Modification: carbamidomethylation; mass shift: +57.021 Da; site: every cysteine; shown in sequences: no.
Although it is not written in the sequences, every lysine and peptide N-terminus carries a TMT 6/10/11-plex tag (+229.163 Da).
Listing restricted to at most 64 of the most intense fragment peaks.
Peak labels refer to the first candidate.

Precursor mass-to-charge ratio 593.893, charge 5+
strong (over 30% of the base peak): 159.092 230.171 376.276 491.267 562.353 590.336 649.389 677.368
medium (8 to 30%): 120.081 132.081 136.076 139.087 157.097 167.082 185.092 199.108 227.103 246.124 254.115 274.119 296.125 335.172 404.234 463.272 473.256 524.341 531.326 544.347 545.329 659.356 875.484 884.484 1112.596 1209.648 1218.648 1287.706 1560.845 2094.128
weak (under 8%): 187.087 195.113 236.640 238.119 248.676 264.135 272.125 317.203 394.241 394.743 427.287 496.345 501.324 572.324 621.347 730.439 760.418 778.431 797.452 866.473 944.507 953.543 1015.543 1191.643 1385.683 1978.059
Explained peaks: y(1) at 376.276, y(2) at 562.353, y(3) at 649.389, y(4) at 778.431, y(5) at 875.484, b(1) at 317.203, b(2) at 404.234, b(3) at 491.267, b(4) at 590.336, b(5) at 677.368, y(2)-H2O at 544.347, y(2)-NH3 at 545.329, y(4)-H2O at 760.418, y(6)-H3PO4 at 944.507, y(7)-H3PO4 at 1015.543, y(8)-H3PO4 at 1112.596, y(9)-H3PO4 at 1209.648, b(3)-H2O at 473.256, b(4)-H2O at 572.324, b(5)-H2O at 659.356, b(11)-H3PO4 at 1560.845, a(3) at 463.272, SP-CO internal at 157.097, SP-H2O internal at 167.082, SP internal at 185.092, PP internal at 195.113, PE-CO internal at 199.108, PE internal at 227.103, SW-CO internal at 246.124, SPS-H2O internal at 254.115, SPS internal at 272.125, SW internal at 274.119, imm(W) at 159.092, cleaved tag at 230.171
Peptide: SSSVSPSSWKS[Phospho]PPAS[Phospho]PESWK [0.60]; or SSSVSPSS[Phospho]WKSPPAS[Phospho]PESWK [0.20]; or SSSVSPS[Phospho]SWKSPPAS[Phospho]PESWK [0.15]
These differ only in where the modification sits.
Organism: Homo sapiens; Observed mass: 2964.429 Da

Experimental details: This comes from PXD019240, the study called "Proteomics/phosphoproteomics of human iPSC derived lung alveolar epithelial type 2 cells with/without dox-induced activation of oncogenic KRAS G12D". The sample under study is from Homo sapiens. Recorded for this sample: strain: iPSC line with NKX2-1 GFP and SFTPC tdTomato reporters; material: iPSC-derived alveolar epithelial type 2 cells; genotype: doxycycline-inducible KRAS G12D in AAVS1; extract: phosphopeptide enrichment; tmt mix: doxycycline vs vehicle. Digestion was done with trypsin. Acquired on Q Exactive HF-X. These are deconvoluted peaks, so an ion of higher charge, the precursor included, can appear at its 1+ m/z.